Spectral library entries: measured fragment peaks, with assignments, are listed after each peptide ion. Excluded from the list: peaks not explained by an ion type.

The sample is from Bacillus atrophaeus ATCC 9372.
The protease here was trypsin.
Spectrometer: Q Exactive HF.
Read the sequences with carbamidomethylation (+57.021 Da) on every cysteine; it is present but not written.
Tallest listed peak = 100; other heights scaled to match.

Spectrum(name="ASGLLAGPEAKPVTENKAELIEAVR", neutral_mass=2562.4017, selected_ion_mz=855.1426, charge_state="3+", MZ=[198.087,200.139,201.086,201.122,216.098,227.101,258.144,284.125,284.196,298.138,301.186,329.180,345.222,355.159,396.259,414.270,424.254,442.264,474.261,485.306,495.290,513.300,514.809,700.434,784.930,802.443,829.472,848.974,884.499,900.512,997.547,1026.056,1028.603,1061.577,1118.130,1568.860], RelativeIntensity=[28,10,7,9,19,10,16,9,11,9,45,41,9,23,6,28,10,25,7,12,17,13,7,15,24,14,20,18,16,44,50,100,10,90,38,99], ann=["b3-H2O","AK internal","EA internal","VT internal","b3","PE internal","SGL internal","GPE internal","GLL internal","PEA internal","a4","b4","y3","AGPE internal","AKPV internal","a5","b5-H2O","b5","y4","a6","b6-H2O","b6","y9(2+)","y6","y14(2+)","y23(3+)","y7","y15(2+)","y16(2+)","y8","y18(2+)","y19(2+)","y9","y20(2+)","y21(2+)","y14"])
How sure: 99%

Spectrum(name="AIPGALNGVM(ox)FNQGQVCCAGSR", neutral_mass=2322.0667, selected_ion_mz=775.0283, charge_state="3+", MZ=[175.118,185.127,186.087,200.138,226.119,228.134,243.108,262.118,262.150,304.129,311.204,319.173,339.202,355.639,390.208,409.149,453.245,550.235,710.268,809.338,937.394,994.419,1105.457,1122.475], RelativeIntensity=[17,9,7,7,20,6,6,6,9,6,6,21,14,8,16,7,14,24,100,74,32,69,8,12], ann=["y1","b2","QG internal","LN-CO internal","PGA internal","LN internal","NQ internal","FN internal","y2","GVM(ox) internal","a4","y3","b4","y6(2+)","y4","M(ox)FN internal","PGALN internal","y5","y6","y7","y8","y9","y10-NH3","y10"])
How sure: 99%